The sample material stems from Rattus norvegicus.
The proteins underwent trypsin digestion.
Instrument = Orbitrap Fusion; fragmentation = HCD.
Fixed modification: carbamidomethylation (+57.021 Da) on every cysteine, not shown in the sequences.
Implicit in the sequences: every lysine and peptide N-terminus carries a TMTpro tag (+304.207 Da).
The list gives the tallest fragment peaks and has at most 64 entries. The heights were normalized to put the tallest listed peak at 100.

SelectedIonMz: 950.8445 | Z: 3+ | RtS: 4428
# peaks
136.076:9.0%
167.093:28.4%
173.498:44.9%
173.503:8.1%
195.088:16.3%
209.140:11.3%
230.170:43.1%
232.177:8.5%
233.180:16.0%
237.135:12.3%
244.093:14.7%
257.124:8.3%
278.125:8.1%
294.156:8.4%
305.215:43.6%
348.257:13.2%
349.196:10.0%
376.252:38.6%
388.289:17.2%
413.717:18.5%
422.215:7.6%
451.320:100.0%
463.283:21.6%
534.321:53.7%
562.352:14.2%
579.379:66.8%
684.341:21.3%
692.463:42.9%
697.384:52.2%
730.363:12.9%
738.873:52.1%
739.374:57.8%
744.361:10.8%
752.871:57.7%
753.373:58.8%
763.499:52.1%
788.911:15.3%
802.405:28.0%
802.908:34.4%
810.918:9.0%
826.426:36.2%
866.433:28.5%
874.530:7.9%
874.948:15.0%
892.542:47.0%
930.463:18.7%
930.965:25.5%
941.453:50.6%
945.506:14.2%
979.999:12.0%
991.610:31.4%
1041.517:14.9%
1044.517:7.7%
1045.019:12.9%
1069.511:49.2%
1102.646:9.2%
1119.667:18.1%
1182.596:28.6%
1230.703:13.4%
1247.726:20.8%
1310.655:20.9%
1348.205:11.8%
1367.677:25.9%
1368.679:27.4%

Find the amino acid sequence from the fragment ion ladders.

The precursor sits at m/z 950.8445 with charge 3+, so the neutral mass is 2849.512 Da.

Starting from water plus a proton (19.018), the y series reads from the C-terminus:
y1 451.320: +432.302 = K(+304.21)
y2 579.379: +128.059 = Q
y3 692.463: +113.084 = L/I
y4 763.499: +71.036 = A
y5 892.542: +129.043 = E
y6 991.610: +99.068 = V
y7 1119.667: +128.057 = Q
y8 1247.726: +128.059 = Q
From: last y ion; to: whole peptide (MH+); difference: 1602.79 = an unassigned stretch

We read the b series from the N-terminus, starting from a proton (1.007):
b1 376.252: +375.245 = A with the terminal +304.21
b2 463.283: +87.031 = S
b3 534.321: +71.038 = A
b4 697.384: +163.063 = Y
b5 826.426: +129.042 = E
b6 941.453: +115.027 = D
b7 1069.511: +128.058 = Q
b8 1182.596: +113.085 = L/I
b9 1310.655: +128.059 = Q
b10 1367.677: +57.022 = G

Between the cleavages of b 1367.677 and y 1247.726, by the precursor mass: 236.12 = possibly H + V (order not shown)

Putting the steps together: ASAYEDQLQG<236.12>QQVEALQK. This is not a full sequence. L = Leu or Ile.

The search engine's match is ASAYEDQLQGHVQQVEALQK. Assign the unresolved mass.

236.12: HV, 236.127 by calculation
The peptide's calculated mass is 2849.517 Da.

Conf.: 99%
Labelled peaks:
ion	m/z
y(1)	451.320
y(2)	579.379
y(3)	692.463
y(4)	763.499
y(5)	892.542
y(6)	991.610
y(7)	1119.667
y(8)	1247.726
b(1)	376.252
b(2)	463.283
b(3)	534.321
b(4)	697.384
b(5)	826.426
b(6)	941.453
b(7)	1069.511
b(8)	1182.596
b(9)	1310.655
b(10)	1367.677
b(11)++	752.871
b(12)++	802.405
b(13)++	866.433
b(14)++	930.463
b(15)++	979.999
b(16)++	1044.517
y(2)-NH3	562.352
y(5)-H2O	874.530
y(7)-NH3	1102.646
y(8)-NH3	1230.703
b(11)-NH3++	744.361
a(1)	348.257
a(7)	1041.517
internal GH-CO	167.093
internal GH	195.088
internal HV-CO	209.140
internal HV	237.135
internal DQ	244.093
internal QQ	257.124
internal GHV	294.156
internal QGHV	422.215
Imm-Y	136.076
intact tag	305.215
b(11)++ isotope	753.373
b(12)++ isotope	802.908
b(14)++ isotope	930.965
b(16)++ isotope	1045.019
b(10) isotope	1368.679